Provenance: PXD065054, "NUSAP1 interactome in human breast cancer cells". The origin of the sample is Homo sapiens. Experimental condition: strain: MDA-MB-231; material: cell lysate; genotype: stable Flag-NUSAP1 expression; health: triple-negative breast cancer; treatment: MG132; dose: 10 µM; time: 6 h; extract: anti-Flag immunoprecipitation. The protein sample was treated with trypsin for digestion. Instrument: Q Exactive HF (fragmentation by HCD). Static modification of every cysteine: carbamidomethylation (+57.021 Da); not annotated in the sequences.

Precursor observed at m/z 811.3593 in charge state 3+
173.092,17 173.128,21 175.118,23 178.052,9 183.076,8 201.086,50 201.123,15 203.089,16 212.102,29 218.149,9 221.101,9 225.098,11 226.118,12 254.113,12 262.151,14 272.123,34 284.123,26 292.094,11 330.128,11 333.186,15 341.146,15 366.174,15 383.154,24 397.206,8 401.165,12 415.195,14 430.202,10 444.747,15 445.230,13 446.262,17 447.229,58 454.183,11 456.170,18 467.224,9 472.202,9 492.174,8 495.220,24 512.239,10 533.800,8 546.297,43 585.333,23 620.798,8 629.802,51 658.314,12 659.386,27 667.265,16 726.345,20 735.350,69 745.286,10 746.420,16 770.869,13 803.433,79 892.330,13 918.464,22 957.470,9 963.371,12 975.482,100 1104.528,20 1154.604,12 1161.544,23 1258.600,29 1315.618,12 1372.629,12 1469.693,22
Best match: EAAEAESGM(+15.99)APGGPGEGDGSLVNASR, 99%
Chemical formula: C96H154N30O42S
Explained intensity: 82%
Measured neutral mass: 2431.056 Da
Order not shown by the fragments: E1-A2, E6-M9, G19-S20
Identified fragments: y(1) at 175.12 | y(2) at 262.15 | y(3) at 333.19 | y(4) at 447.23 | y(5) at 546.30 | y(6) at 659.39 | y(8) at 803.43 | y(9) at 918.46 | y(10) at 975.48 | y(11) at 1104.53 | y(12) at 1161.54 | y(13) at 1258.60 | y(13)^2+ at 629.80 | y(14) at 1315.62 | y(14)^2+ at 658.31 | y(15) at 1372.63 | y(16) at 1469.69 | y(16)^2+ at 735.35 | y(17)^2+ at 770.87 | b(2) at 201.09 | b(3) at 272.12 | b(4) at 401.17 | b(5) at 472.20 | b(9) at 892.33 | b(10) at 963.37 | y(4)-NH3 at 430.20 | y(10)-H2O at 957.47 | y(13)-H2O^2+ at 620.80 | y(16)-H2O^2+ at 726.35 | b(2)-H2O at 183.08 | b(3)-H2O at 254.11 | b(4)-H2O at 383.15 | a(2) at 173.09 | SL-CO internal at 173.13 | SL internal at 201.12 | PGG internal at 212.10 | APG internal at 226.12 | PGE internal at 284.12 | SGM(+15.99) internal at 292.09 | EAE internal at 330.13 | GPGE internal at 341.15 | PGGPG internal at 366.17 | PGEGD internal at 456.17 | PGGPGE internal at 495.22